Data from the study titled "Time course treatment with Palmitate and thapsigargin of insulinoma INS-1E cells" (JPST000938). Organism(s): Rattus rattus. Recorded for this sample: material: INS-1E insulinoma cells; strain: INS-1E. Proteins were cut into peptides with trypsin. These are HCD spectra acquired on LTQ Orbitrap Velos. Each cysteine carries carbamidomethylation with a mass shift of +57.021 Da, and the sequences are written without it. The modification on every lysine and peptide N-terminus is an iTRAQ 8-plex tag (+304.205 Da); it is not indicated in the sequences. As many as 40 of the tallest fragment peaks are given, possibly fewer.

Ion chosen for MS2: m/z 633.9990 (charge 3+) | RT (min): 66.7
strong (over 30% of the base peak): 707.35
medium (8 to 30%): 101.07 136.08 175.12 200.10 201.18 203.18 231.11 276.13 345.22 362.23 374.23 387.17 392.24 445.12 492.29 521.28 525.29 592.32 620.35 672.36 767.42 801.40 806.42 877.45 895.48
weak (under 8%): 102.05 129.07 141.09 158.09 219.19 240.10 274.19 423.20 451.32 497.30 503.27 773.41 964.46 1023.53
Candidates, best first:
1. SEADVAQQFQFAVR: secure, 99%
Mods: only the fixed ones | Elemental formula: C77[13C]7H130N23[15N]O26 | Bonds covered: 13 of 13 | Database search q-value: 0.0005 | Protein match: Tubulin gamma complex component 3 (Tubgcp3, A0A8I6GLP6) | Observed mass: 1898.975 Da | Stretches of unproven order: none
Identified fragments: 101.07 imm. Q, 102.05 imm. E, 158.09 y1-NH3, 175.12 y1, 200.10 internal AQ, 274.19 y2, 276.13 internal QF, 345.22 y3, 392.24 b1, 423.20 internal FQF, 492.29 y4, 503.27 b2-H2O, 521.28 b2, 592.32 b3, 620.35 y5, 707.35 b4, 767.42 y6, 806.42 b5, 877.45 b6, 895.48 y7, 1023.53 y8